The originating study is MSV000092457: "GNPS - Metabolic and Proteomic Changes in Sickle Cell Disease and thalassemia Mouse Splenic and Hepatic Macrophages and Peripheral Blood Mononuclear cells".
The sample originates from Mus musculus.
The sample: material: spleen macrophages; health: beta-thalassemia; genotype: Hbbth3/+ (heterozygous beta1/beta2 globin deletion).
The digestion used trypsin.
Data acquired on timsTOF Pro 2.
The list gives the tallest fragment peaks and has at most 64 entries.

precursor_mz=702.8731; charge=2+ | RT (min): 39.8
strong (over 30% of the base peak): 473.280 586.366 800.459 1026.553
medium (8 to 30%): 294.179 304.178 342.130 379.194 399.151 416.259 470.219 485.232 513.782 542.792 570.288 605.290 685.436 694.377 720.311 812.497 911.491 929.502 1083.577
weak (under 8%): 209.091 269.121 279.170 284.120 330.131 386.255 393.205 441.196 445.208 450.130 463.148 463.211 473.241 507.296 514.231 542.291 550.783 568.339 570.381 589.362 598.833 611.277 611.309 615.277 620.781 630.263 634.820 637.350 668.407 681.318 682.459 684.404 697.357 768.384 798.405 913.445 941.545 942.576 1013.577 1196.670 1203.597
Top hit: (-17.03)-QPIGPEDVLGLQR (firm, 99%)
Calculated monoisotopic mass: 1403.7409 Da | Precursor neutral mass: 1403.732 Da | Order taken from the database: Q1-P2, L11-R13
Fragment annotation:
| m/z | ion |
|---|---|
| 209.091 | b2 |
| 294.179 | a3 |
| 342.130 | int. PED |
| 379.194 | b4 |
| 399.151 | int. GPED |
| 416.259 | y3 |
| 441.196 | int. PEDV |
| 473.280 | y4 |
| 513.782 | y9^2+ |
| 542.291 | y10^2+ |
| 586.366 | y5 |
| 598.833 | y11^2+ |
| 605.290 | b6 |
| 668.407 | y6-17 |
| 685.436 | y6 |
| 720.311 | b7 |
| 800.459 | y7 |
| 911.491 | y8-18 |
| 929.502 | y8 |
| 1026.553 | y9 |
| 1083.577 | y10 |
| 1196.670 | y11 |